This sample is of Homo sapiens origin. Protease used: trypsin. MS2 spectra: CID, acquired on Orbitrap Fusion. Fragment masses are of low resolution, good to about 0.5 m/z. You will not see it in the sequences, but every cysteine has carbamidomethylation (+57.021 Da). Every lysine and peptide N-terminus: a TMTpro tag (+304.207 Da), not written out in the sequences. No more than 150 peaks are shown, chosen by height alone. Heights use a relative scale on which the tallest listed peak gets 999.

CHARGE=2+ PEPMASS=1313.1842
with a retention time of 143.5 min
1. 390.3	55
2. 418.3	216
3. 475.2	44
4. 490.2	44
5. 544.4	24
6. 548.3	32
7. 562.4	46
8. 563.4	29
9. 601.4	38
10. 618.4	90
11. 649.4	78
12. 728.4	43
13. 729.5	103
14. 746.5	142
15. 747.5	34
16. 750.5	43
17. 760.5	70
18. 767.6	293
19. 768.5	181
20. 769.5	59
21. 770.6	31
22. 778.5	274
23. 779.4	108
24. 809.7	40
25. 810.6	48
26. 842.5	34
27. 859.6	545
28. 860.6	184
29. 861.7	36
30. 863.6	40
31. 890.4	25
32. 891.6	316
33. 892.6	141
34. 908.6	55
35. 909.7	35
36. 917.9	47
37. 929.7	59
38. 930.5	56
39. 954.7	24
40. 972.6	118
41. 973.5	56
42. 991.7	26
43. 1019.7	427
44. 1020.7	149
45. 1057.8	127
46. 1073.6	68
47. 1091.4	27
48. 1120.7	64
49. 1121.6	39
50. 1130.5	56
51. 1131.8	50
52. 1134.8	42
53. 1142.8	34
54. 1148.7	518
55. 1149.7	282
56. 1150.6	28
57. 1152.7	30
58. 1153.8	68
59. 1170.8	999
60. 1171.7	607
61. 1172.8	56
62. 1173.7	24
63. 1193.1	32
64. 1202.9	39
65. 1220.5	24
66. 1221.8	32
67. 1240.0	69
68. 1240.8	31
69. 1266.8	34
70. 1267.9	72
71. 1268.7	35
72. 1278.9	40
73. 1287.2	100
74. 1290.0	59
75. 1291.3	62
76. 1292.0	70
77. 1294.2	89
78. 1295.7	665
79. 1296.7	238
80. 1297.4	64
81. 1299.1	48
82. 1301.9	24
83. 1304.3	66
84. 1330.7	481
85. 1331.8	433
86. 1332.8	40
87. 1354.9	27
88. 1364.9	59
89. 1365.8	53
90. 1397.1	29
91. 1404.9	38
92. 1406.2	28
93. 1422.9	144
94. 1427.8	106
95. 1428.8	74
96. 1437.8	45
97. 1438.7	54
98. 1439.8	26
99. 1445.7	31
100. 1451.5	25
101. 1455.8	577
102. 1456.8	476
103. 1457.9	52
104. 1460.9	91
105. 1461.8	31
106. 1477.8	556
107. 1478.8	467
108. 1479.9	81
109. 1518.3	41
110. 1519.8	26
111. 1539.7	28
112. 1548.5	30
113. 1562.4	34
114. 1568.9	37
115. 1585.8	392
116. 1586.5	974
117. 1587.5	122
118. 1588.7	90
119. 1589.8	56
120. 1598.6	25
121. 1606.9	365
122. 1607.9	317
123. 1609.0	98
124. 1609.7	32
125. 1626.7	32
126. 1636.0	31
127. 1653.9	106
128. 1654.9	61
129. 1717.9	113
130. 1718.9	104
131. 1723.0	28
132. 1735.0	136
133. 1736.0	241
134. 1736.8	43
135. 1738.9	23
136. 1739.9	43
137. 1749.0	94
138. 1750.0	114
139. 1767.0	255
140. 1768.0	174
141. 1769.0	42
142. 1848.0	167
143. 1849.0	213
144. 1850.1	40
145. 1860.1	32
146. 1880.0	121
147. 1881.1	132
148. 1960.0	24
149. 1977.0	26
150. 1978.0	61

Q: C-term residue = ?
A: Arginine, written R.

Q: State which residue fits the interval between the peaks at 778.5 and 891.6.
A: That is a gap of 113.1, so it matches leucine or isoleucine (L/I) (residue mass 113.1).

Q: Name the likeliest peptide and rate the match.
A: IGSSELQEFCPTILQQLDSR, 99%

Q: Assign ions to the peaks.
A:
390.3	a1
418.3	b1
490.2	y4
544.4	b3-H2O
562.4	b3
601.4	y5-NH3
618.4	y5
649.4	b4
728.4	y6-H2O
729.5	y6-NH3
746.5	y6
747.5	y6 M+1
750.5	a5
760.5	b5-H2O
778.5	b5
779.4	b5 M+1
842.5	y7-NH3
859.6	y7
860.6	y7 M+1
863.6	a6
891.6	b6
892.6	b6 M+1
954.7	y8-H2O
972.6	y8
973.5	y8 M+1
991.7	a7
1019.7	b7
1020.7	b7 M+1
1073.6	y9
1120.7	a8
1148.7	b8
1149.7	b8 M+1
1152.7	y10-H2O
1153.8	y10-NH3
1170.8	y10
1171.7	y10 M+1
1278.9	b9-NH3
1295.7	b9
1296.7	b9 M+1
1330.7	y11
1331.8	y11 M+1
1427.8	a10
1437.8	b10-H2O
1438.7	b10-NH3
1439.8	b10-NH3 M+1
1455.8	b10
1456.8	b10 M+1
1477.8	y12
1478.8	y12 M+1
1606.9	y13
1607.9	y13 M+1
1653.9	b12
1654.9	b12 M+1
1717.9	y14-NH3
1718.9	y14-NH3 M+1
1735.0	y14
1749.0	b13-H2O
1750.0	b13-NH3
1767.0	b13
1768.0	b13 M+1
1848.0	y15
1849.0	y15 M+1
1880.0	b14
1881.1	b14 M+1
1960.0	y16-NH3
1977.0	y16

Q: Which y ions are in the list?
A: y4, y5, y6, y7, y8, y9, y10, y11, y12, y13, y14, y15 and y16.

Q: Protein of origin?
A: Metal cation symporter ZIP14 (SLC39A14, Q15043), residues 109 to 128.

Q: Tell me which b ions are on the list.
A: b1, b3, b4, b5, b6, b7, b8, b9, b10, b12, b13 and b14.

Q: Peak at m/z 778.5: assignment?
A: The m/z 778.5 peak is b5, meaning the first 5 residues (IGSSE), charge 1+.